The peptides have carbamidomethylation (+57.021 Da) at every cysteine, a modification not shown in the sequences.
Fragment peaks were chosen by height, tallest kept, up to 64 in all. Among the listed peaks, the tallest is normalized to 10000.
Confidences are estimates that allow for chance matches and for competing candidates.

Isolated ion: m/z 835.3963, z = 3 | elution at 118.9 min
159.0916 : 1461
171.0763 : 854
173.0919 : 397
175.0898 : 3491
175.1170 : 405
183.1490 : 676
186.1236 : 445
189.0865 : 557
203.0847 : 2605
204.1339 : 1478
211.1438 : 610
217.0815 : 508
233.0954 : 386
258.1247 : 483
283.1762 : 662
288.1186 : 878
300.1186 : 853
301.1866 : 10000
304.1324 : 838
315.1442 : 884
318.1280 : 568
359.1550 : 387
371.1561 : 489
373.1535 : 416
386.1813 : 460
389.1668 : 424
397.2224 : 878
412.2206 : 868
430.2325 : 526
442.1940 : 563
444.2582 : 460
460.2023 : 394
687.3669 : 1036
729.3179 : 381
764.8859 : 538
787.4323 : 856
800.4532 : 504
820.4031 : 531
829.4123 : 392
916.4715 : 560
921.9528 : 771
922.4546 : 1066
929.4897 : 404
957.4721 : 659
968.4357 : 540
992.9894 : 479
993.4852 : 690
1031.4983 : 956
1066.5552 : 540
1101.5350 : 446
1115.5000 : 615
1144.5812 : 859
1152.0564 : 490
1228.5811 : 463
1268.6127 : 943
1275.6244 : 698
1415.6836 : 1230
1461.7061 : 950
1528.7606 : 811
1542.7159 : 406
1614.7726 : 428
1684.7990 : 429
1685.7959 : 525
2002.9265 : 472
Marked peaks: 204.1339 = y2 +GK; 301.1866 = y3 +P; 430.2325 = y4 +E; 687.3669 = y7 +GSL; 800.4532 = y8 +I; 929.4897 = y9 +E; 1066.5552 = y10 +H; 1268.6127 = y12 +SD; 1415.6836 = y13 +F; 1528.7606 = y14 +L; 764.8859 = y14++; 921.9528 = y16++ +WQ; 957.4721 = y17++ +A; 992.9894 = y18++ +A; 203.0847 = b2 +AM; 304.1324 = b3 +T; 186.1236 = y2-H2O; 283.1762 = y3-H2O; 412.2206 = y4-H2O; 820.4031 = y15-NH3++; 373.1535 = b4-H2O; 175.0898 = a2; 171.0763 = internal TS-H2O; 189.0865 = internal TS; 217.0815 = internal SE; 233.0954 = internal MT; 258.1247 = internal AW; 288.1186 = internal SEA; 300.1186 = internal TSE-H2O; 315.1442 = internal WQ; 318.1280 = internal TSE; 359.1550 = internal SEAA; 386.1813 = internal AWQ; 389.1668 = internal TSEA; 159.0916 = immonium W; 922.4546 = y16++ iso1; 993.4852 = y18++ iso1
Best hit: AMTSEAAWQLFSDHEIGSLEPGK
P(correct): 0.99
PTMs: none; Molecular formula: C110H166N28O37S; Calculated mass: 2503.1689 Da; Precursor mass error: -0.7 ppm; Backbone bonds with an ion: 15 of 22; Protein: Amidohydrolase domain protein (SPOA0316, Q5LKR5); Position in protein: 492-514; Residues the ladder does not order: A1-M2, S4-E5, W8-Q9, S12-D13, G17-L19, G22-K23

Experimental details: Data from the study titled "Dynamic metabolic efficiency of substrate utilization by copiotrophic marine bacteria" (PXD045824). The study covers Alteromonas macleodii and Ruegeria pomeroyi DSS-3. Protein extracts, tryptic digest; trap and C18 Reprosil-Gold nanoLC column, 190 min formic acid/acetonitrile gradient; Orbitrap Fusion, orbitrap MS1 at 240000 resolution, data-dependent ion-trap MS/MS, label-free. Recorded for this sample: strain: DSS-3; material: cells; medium: acetate. Proteins were subjected to digestion with trypsin. Instrument for these spectra: Orbitrap Fusion.